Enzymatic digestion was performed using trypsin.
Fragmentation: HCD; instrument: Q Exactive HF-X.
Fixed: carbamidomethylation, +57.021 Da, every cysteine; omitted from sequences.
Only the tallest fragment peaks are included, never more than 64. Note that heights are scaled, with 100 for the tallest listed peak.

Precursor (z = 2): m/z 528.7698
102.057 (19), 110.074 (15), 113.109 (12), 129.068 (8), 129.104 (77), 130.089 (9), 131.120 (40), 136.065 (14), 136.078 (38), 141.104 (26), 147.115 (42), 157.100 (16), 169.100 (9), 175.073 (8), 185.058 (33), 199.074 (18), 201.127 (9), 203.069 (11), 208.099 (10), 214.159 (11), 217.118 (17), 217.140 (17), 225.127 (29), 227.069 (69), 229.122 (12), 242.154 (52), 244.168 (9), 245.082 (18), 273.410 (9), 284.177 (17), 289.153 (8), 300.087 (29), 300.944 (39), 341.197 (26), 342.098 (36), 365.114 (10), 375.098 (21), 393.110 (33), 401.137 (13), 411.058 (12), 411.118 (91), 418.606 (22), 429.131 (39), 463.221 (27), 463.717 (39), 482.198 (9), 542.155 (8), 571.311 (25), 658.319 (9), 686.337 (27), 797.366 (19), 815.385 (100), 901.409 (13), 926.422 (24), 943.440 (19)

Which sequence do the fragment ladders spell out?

Precursor neutral mass is 1055.525 Da (m/z 528.7698, charge state 2+).

y ions in order from the C-terminus, measured from water plus a proton (19.018):
y1 147.115: +128.097 = K
y2 284.177: +137.062 = H
y3 341.197: +57.020 = G
y5 571.311: +230.114 = a gap that fits M + V (order open)
y6 686.337: +115.026 = D
y7 815.385: +129.048 = E
y8 943.440: +128.055 = Q
End of the y ladder to MH+: 113.09 = L/I

Sequence with mass gaps: LQED(230.114 Da)GHK. Leu and Ile weigh the same, so both are written L.

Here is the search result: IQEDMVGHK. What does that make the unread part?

230.114 Da is MV, whose residues add up to 230.109.
The whole peptide comes to 1055.507 Da, against 1055.525 measured.

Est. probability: 0.99
Peak identities:
ion	m/z
y1+	147.115
y2+	284.177
y3+	341.197
y5+	571.311
y6+	686.337
y7+	815.385
y8+	943.440
b2+	242.154
y1-H2O+	129.104
y1-NH3+	130.089
y7-H2O+	797.366
y8-NH3+	926.422
y8-H2O++	463.221
y8-NH3++	463.717
b2-NH3+	225.127
a2+	214.159
imm(E)	102.057
imm(H)	110.074